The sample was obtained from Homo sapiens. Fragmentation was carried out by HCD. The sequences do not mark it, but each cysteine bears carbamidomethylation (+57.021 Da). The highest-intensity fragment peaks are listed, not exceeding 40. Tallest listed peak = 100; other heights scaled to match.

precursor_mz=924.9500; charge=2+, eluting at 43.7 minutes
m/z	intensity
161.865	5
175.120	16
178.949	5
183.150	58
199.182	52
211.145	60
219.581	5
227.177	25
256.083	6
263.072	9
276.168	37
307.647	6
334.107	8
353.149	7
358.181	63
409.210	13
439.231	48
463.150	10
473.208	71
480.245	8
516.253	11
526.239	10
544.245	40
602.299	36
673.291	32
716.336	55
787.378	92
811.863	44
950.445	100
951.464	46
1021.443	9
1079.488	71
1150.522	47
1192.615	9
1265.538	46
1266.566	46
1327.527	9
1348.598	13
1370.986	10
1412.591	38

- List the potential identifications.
  LIPLM[+15.9949]DAEYANYYTR (almost certain, 99%)

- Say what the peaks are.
    175.120 y1
  276.168 y2
  439.231 y3
  602.299 y4
  716.336 y5
  787.378 y6
  950.445 y7
  1079.488 y8
  1150.522 y9
  1265.538 y10
  1412.591 y11
  811.863 y13++
  227.177 b2
  199.182 a2
  183.150 internal IP-CO
  211.145 internal IP
  263.072 internal M[+15.9949]D
  334.107 internal M[+15.9949]DA
  358.181 internal PLM[+15.9949]
  463.150 internal M[+15.9949]DAE
  473.208 internal PLM[+15.9949]D
  544.245 internal PLM[+15.9949]DA
  673.291 internal PLM[+15.9949]DAE

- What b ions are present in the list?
  b2.

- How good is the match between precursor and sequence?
  We calculate m/z 924.9455, so the error is +4.9 ppm.

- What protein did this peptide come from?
  Splicing factor 3B subunit 1 (SF3B1, O75533), residues 753 to 767.

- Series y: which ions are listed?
  y1, y2, y3, y4, y5, y6, y7, y8, y9, y10, y11 and y13.